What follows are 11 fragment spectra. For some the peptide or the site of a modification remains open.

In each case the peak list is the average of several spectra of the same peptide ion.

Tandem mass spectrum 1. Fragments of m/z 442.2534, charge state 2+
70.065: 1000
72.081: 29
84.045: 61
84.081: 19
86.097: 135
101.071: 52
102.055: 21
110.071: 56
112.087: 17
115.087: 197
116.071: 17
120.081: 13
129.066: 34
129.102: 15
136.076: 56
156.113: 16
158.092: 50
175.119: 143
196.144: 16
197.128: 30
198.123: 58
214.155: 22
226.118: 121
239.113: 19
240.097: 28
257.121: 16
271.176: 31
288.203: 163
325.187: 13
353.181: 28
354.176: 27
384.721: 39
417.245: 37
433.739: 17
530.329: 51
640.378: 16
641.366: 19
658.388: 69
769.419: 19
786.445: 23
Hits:
1. PQQIELR (firm, 99%)
Assignments:
Imm-P	70.065
Imm-E-H2O	84.045
Imm-L/I	86.097
Imm-Q	101.071
Imm-E	102.055
Imm-R-NH3	112.087
y1-NH3	158.092
y1	175.119
a2	198.123
b2	226.118
internal QQ	257.121
y2-NH3	271.176
y2	288.203
b3	354.176
y6-H2O²⁺	384.721
y3	417.245
precursor-NH3²⁺	433.739
y4	530.329
y5-H2O	640.378
y5-NH3	641.366
y5	658.388
y6-NH3	769.419
y6	786.445

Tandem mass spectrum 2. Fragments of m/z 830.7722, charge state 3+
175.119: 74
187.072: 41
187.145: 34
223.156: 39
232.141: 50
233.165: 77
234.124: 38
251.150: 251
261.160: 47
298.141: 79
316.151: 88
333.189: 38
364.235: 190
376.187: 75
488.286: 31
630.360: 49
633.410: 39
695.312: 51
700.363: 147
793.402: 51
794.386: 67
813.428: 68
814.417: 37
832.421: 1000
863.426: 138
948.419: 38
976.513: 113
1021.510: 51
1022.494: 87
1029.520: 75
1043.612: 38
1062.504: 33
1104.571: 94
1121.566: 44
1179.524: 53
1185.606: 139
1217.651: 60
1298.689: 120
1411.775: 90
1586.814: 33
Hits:
1. NNGKVVSKDSLMLQLYPDAELR (good, 90%)
Assignments:
y1	175.119
internal DA	187.072
internal DSL-H2O	298.141
internal DSL	316.151
y4	488.286
y6	700.363
y14²⁺	832.421
y7	863.426
y8	976.513
y9	1104.571
y10	1217.651

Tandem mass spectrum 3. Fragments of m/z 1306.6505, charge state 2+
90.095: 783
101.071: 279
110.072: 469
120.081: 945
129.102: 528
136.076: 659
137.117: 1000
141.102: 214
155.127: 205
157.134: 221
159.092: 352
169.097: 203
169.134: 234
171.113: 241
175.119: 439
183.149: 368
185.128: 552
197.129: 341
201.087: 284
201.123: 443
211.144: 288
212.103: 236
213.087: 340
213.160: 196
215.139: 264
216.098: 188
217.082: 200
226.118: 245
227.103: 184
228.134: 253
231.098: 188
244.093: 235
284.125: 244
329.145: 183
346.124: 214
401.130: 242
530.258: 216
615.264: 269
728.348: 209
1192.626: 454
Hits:
1. TEDIDLIN[Deamidated]VINEETLLQQPEER (speculative, 20%)
2. TEDIDLINVINEETLLQQ[Deamidated]PEER (speculative, 15%)
3. TEDIDLINVINEETLLQ[Deamidated]QPEER (speculative, 15%)
4. TEDIDLINVIN[Deamidated]EETLLQQPEER (speculative, 10%)
These differ only in where the modification sits.
Assignments (best match):
Imm-Q	101.071
y1	175.119
b2-H2O	213.087
b2	231.098
b3	346.124
y4	530.258

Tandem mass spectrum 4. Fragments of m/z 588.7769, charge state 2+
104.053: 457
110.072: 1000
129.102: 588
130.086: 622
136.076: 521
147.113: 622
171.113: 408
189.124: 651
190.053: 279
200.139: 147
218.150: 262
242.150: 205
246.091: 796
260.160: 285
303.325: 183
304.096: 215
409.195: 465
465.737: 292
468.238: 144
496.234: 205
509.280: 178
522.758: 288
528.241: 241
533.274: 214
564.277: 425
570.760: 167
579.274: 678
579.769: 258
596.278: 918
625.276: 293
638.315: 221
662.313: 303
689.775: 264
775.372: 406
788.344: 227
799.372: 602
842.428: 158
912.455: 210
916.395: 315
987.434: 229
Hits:
1. [Carbamyl]-MNLHEYQAK (firm, 99%)
Assignments:
Imm-M	104.053
Imm-H	110.072
y1-H2O	129.102
y1-NH3	130.086
Imm-Y	136.076
y1	147.113
y2-H2O	200.139
y2	218.150
precursor-H2O²⁺	579.769
y5	638.315
y6	775.372

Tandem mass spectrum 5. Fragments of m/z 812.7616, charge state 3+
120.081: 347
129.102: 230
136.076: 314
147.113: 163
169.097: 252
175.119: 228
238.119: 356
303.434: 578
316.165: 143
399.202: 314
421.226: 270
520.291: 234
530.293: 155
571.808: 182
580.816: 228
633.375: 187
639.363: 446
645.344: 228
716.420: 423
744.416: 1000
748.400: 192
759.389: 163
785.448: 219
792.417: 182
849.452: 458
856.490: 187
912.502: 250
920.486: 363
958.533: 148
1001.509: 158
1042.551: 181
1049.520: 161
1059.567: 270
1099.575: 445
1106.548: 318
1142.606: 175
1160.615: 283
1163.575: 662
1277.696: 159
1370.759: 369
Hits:
1. LRGW[Trp->Kynurenin]QVPAFTLGGEATDIVVM[Oxidation]R (firm, 99%)
Assignments:
Imm-F	120.081
internal PA	169.097
y1	175.119
internal PAF	316.165
y3	421.226
y4	520.291
b9²⁺	530.293
b10-H2O²⁺	571.808
b10²⁺	580.816
y5	633.375
b5	645.344
a6	716.420
b6	744.416
y6	748.400
y7-CH4SO	785.448
y7	849.452
y8-CH4SO	856.490
b8	912.502
y8	920.486
b9-NH3	1042.551
y9	1049.520
b9	1059.567
y11-CH4SO	1099.575
y10	1106.548
b10-H2O	1142.606
b10	1160.615
y11	1163.575

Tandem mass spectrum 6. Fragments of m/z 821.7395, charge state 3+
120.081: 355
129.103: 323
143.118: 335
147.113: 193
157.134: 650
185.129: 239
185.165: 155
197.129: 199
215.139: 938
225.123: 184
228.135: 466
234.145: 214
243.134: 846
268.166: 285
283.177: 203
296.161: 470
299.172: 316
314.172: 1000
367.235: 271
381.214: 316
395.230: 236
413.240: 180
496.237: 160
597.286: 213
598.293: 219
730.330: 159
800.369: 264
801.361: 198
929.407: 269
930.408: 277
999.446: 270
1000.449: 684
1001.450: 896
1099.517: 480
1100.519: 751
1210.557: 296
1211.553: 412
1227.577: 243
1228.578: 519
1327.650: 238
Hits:
1. AISDVADQ[Deamidated]QSHLSFDEFLAVAAK (speculative, 35%)
2. AISDVADQQ[Deamidated]SHLSFDEFLAVAAK (speculative, 20%)
These differ only in where the modification sits.
Assignments (best match):
Imm-F	120.081
y1-H2O	129.103
y1	147.113
a2	157.134
b2	185.129
b8	801.361
b9	929.407
b9+i	930.408
b10-NH3	999.446

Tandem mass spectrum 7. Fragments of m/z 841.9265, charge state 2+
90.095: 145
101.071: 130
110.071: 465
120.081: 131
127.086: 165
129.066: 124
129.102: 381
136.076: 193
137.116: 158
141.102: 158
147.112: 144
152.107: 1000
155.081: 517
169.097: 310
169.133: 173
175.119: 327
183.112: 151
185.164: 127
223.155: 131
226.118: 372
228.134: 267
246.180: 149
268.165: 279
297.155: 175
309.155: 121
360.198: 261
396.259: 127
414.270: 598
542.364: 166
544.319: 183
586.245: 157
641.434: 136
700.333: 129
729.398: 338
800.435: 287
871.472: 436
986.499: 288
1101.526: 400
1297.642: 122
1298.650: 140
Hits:
1. INSAK[Crotonyl]DDAAGQAIANR (firm, 99%)
Assignments:
Imm-Q	101.071
y1	175.119
b2	228.134
b3-H2O	297.155
y3	360.198
y5	544.319
y7	729.398
y8	800.435
y9	871.472
y10	986.499
y11	1101.526
y12	1297.642
y12+i	1298.650

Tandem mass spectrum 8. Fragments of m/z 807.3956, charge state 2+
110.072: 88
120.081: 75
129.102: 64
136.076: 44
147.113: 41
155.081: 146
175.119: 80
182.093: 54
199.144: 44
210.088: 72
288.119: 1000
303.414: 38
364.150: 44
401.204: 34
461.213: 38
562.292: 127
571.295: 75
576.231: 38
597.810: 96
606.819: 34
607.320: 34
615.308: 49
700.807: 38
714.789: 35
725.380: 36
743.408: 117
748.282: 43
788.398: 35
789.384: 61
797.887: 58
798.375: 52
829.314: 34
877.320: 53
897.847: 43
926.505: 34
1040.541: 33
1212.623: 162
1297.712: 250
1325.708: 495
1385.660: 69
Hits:
1. ENGVM[Oxidation]TLQSYTQVK (tentative, 60%)
Assignments:
y1-H2O	129.102
Imm-Y	136.076
y1	147.113
y6	725.380
precursor-H2O²⁺	798.375

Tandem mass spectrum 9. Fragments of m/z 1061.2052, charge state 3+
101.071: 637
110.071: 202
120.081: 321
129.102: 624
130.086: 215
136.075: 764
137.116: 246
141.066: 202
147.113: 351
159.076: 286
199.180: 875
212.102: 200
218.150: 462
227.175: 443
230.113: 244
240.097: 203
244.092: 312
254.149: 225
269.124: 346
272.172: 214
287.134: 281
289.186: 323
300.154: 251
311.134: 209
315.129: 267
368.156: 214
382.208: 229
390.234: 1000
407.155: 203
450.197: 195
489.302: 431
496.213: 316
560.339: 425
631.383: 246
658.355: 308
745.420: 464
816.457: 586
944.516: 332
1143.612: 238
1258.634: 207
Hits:
1. LLGTQYISKQEYDQ[Deamidated]ALADAQQANAAVTAAK (tentative, 40%)
2. LLGTQYISKQ[Deamidated]EYDQALADAQQANAAVTAAK (tentative, 40%)
3. LLGTQ[Deamidated]YISKQEYDQALADAQQANAAVTAAK (speculative, 10%)
These differ only in where the modification sits.
Assignments (best match):
Imm-Q	101.071
y1-H2O	129.102
y1-NH3	130.086
Imm-Y	136.075
internal GT-H2O	141.066
y1	147.113
internal GT	159.076
a2	199.180
internal TQ-H2O	212.102
y2	218.150
b2	227.175
internal TQ	230.113
internal GTQ-H2O	269.124
internal GTQ	287.134
y3	289.186
internal LAD	300.154
internal DAQ	315.129
y4	390.234
internal GTQY	450.197
y5	489.302
y6	560.339
b6-H2O	658.355
y8	745.420
y9	816.457
y10	944.516
y12	1143.612
y13	1258.634

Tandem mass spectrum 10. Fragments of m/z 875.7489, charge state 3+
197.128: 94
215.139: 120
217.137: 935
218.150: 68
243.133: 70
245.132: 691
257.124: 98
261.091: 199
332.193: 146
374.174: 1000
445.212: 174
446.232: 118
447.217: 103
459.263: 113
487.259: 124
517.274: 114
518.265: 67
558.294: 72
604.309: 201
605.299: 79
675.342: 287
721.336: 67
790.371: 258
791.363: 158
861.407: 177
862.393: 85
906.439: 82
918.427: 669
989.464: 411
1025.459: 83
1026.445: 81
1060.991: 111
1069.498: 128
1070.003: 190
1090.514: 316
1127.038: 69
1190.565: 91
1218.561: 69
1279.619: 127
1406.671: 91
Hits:
1. LMEIAQQQHAQ[Deamidated]QQTAGADASANNAK (speculative, 30%)
2. LMEIAQQQ[Deamidated]HAQQQTAGADASANNAK (speculative, 30%)
3. LMEIAQQ[Deamidated]QHAQQQTAGADASANNAK (speculative, 20%)
4. LMEIAQ[Deamidated]QQHAQQQTAGADASANNAK (speculative, 15%)
These differ only in where the modification sits.
Assignments (best match):
internal EI-CO	215.139
a2	217.137
y2	218.150
internal EI	243.133
b2	245.132
internal QQ	257.124
internal ME	261.091
y3	332.193
b3	374.174
internal MEIA	445.212
y4	446.232
a4	459.263
b4	487.259
y5	517.274
b5	558.294
y6	604.309
y7	675.342
y8	790.371
y8+i	791.363
y9	861.407
y10	918.427
y11	989.464
y20-H2O²⁺	1025.459
y21-H2O²⁺	1060.991
y21²⁺	1070.003
y12	1090.514
y13	1218.561
b11	1279.619

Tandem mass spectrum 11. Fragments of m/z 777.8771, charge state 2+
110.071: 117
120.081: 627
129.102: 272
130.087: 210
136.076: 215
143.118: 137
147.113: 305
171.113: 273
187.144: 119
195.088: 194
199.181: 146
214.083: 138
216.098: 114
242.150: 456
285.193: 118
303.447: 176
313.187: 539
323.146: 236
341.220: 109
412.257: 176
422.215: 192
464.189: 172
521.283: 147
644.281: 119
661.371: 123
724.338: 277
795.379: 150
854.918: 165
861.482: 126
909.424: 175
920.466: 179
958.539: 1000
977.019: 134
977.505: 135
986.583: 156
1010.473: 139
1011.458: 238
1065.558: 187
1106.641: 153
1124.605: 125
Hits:
1. SSGSS[Formyl]YPSLLQC[Carbamidomethyl]LK (speculative, 35%)
2. SSGS[Formyl]SYPSLLQC[Carbamidomethyl]LK (speculative, 30%)
3. [Formyl]-SSGSSYPSLLQC[Carbamidomethyl]LK (speculative, 15%)
These differ only in where the modification sits.
Assignments (best match):
y1-H2O	129.102
y1-NH3	130.087
Imm-Y	136.076
y1	147.113
b3-H2O	214.083
y5	661.371
y7	861.482
y8	958.539

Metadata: The sample is from Escherichia coli. Ions fragmented via HCD.